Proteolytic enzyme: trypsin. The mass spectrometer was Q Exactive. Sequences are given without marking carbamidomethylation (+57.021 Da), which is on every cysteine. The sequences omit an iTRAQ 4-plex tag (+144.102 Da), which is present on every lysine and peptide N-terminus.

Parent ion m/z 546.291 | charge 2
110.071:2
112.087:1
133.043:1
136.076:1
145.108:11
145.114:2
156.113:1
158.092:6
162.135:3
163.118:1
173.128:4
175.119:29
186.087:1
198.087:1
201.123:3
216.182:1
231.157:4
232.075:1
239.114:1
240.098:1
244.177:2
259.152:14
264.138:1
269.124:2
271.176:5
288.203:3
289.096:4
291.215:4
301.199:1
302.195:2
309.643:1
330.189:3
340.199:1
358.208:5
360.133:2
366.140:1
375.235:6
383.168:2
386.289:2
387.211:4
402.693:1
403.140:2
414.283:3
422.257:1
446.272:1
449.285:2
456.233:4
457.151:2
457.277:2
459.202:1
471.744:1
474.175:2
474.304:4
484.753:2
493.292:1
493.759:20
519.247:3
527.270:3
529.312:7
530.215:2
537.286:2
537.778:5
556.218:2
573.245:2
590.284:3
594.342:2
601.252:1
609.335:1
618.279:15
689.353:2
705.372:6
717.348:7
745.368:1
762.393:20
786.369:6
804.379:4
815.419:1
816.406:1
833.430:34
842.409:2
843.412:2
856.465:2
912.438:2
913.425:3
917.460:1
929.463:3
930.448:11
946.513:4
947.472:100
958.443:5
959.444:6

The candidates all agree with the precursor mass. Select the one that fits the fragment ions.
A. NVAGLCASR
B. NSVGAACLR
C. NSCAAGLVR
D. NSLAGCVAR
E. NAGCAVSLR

Choice E (NAGCAVSLR). Matched b and y ion counts: 4 for A, 6 for B, 4 for C, 4 for D and 14 for E.

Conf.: 0.99
Marked peaks: 833.430 is y8; 175.119 is y1; 762.393 is y7; 618.279 is b5; 259.152 is b1; 145.108 is intact tag; 717.348 is b6; 786.369 is b7-H2O; 375.235 is y3; 158.092 is y1-NH3; 705.372 is y6; 537.778 is precursor-NH3(2+); 358.208 is y3-NH3; 271.176 is y2-NH3; 173.128 is internal SL-CO; 289.096 is internal AGC; 231.157 is a1; 387.211 is b3; 474.304 is y4; 804.379 is b7; 288.203 is y2; 201.123 is internal SL; 330.189 is b2; 590.284 is a5; 360.133 is internal AGCA; 302.195 is a2; 689.353 is a6; 537.286 is precursor-H2O(2+); 530.215 is b4-NH3; 457.277 is y4-NH3; 815.419 is y8-H2O; 112.087 is immonium R-NH3; 133.043 is immonium C(cam); 917.460 is b8; 601.252 is b5-NH3; 745.368 is y7-NH3; 816.406 is y8-NH3; 232.075 is internal CA